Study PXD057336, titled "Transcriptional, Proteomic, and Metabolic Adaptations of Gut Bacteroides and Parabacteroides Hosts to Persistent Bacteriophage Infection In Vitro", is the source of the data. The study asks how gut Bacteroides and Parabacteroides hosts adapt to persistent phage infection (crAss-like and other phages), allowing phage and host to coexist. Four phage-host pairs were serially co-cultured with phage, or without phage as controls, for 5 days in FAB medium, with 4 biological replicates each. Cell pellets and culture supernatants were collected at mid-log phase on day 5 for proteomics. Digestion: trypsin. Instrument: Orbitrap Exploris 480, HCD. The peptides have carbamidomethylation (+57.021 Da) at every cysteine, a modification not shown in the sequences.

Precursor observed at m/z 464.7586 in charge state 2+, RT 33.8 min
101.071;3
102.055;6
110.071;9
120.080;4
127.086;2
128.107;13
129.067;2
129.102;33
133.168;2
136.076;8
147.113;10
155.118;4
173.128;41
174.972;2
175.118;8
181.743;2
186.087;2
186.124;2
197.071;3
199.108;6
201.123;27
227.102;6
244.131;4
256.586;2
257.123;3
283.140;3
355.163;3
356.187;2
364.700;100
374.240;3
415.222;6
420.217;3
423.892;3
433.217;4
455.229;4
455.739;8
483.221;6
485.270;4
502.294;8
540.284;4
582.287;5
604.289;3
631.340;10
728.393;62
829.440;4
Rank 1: VTPEQGAVK (high)
PTMs: none
Molecular formula: C40H69N11O14
Mass error: +0.1 ppm
Explained intensity: 78%
Bonds covered: 6 of 8
Neutral mass: 927.503 Da
Residues whose order the peaks leave open: G6-V8
Annotated peaks:
101.071;3 "imm Q"
102.055;6 "imm E"
110.071;9 "unknown"
120.080;4 "unknown"
127.086;2 "unknown"
128.107;13 "unknown"
129.067;2 "internal GA"
129.102;33 "y(1)-H2O"
133.168;2 "unknown"
136.076;8 "unknown"
147.113;10 "y(1)"
155.118;4 "unknown"
173.128;41 "a(2)"
174.972;2 "unknown"
175.118;8 "unknown"
181.743;2 "unknown"
186.087;2 "internal QG"
186.124;2 "unknown"
197.071;3 "unknown"
199.108;6 "internal TP"
201.123;27 "b(2)"
227.102;6 "internal PE"
244.131;4 "unknown"
256.586;2 "unknown"
257.123;3 "internal QGA"
283.140;3 "unknown"
355.163;3 "internal PEQ"
356.187;2 "y(7)-NH3^2"
364.700;100 "y(7)^2"
374.240;3 "y(4)"
415.222;6 "y(8)^2"
420.217;3 "unknown"
423.892;3 "unknown"
433.217;4 "unknown"
455.229;4 "unknown"
455.739;8 "unknown"
483.221;6 "internal PEQGA"
485.270;4 "y(5)-NH3"
502.294;8 "y(5)"
540.284;4 "unknown"
582.287;5 "internal PEQGAV"
604.289;3 "unknown"
631.340;10 "y(6)"
728.393;62 "y(7)"
829.440;4 "y(8)"